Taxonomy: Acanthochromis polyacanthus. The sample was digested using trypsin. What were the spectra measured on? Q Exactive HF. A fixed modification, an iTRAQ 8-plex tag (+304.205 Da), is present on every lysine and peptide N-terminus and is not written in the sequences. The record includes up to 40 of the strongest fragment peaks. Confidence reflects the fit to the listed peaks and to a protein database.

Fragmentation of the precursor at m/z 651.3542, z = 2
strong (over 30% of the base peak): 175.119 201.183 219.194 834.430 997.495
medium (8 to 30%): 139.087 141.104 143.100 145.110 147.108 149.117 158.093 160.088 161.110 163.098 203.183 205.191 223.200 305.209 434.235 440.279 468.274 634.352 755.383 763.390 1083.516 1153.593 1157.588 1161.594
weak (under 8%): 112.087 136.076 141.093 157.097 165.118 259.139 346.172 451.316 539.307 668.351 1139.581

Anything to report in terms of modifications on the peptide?
Negative.

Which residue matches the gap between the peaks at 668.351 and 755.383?
The residue mass of serine (S) is 87.032, which matches the gap of 87.032.

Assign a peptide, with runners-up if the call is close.
#1 YAESLASTR	0.99

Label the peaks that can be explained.
175.119 y1, 434.235 y4, 634.352 y6, 763.390 y7, 834.430 y8, 468.274 b1, 539.307 b2, 668.351 b3, 755.383 b4, 158.093 y1-NH3, 259.139 y2-NH3, 346.172 y3-NH3, 440.279 a1, 112.087 imm(R-NH3), 136.076 imm(Y), 305.209 intact tag